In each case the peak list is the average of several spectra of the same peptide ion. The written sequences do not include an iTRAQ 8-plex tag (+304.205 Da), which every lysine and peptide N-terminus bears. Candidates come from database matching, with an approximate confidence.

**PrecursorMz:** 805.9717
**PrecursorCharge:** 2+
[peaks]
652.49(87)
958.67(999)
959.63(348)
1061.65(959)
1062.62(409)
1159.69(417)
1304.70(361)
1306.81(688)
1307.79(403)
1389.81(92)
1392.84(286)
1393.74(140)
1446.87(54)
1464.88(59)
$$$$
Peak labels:
y6: 958.67
y8: 1159.69
b7: 1061.65
y6 iso1: 959.63
b7 iso1: 1062.62
Top hit: FSNPPVDVK
Probability correct: 90%
Not ruled out: none
Mods: only the fixed ones
Elemental formula: C60[13C]14H119N17[15N]2O20
Monoisotopic mass: 1609.9289 Da
Share of listed intensity explained: 59%
Backbone bonds with an ion: 3 of 8
Protein: Threonine synthase 1, chloroplastic (TS1, Q9S7B5)
Position in protein: 497-505
Stretches of unproven order: S2-N3, P4-D7, V8-K9

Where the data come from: The sample was taken from Arabidopsis thaliana. The technique used to fragment the peptides was CID. Fragment masses are of low resolution, good to about 0.5 m/z.